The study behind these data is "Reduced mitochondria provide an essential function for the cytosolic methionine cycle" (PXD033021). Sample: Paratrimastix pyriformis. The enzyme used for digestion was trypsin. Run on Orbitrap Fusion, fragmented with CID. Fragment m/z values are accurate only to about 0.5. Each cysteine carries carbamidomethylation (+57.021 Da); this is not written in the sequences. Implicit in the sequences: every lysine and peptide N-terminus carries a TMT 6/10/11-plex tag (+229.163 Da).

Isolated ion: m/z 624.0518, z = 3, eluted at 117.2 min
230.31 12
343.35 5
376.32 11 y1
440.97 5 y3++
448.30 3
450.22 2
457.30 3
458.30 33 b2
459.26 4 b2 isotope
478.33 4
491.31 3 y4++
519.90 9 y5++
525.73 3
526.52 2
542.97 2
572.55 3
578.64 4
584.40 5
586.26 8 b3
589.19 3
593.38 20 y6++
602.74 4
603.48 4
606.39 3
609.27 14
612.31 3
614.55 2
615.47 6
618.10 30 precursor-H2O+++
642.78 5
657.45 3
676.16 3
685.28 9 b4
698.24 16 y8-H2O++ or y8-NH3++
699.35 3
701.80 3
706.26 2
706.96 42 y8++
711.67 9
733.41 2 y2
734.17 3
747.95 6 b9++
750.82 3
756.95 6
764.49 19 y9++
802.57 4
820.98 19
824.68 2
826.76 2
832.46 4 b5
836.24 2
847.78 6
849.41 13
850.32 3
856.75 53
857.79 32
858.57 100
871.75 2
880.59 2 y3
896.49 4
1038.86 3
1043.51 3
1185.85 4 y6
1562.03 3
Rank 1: LDQVFGTFKK
Reliability: 0.99
Modified residues: only the fixed ones; Theoretical neutral mass: 1869.1333 Da; Precursor mass error: +0.2 ppm; Intensity explained: 37%; From protein: 60S ribosomal protein L4-B (PAPYR_3199, A0ABQ8UQ40); Protein's organism: Paratrimastix pyriformis; Precursor neutral mass: 1869.134 Da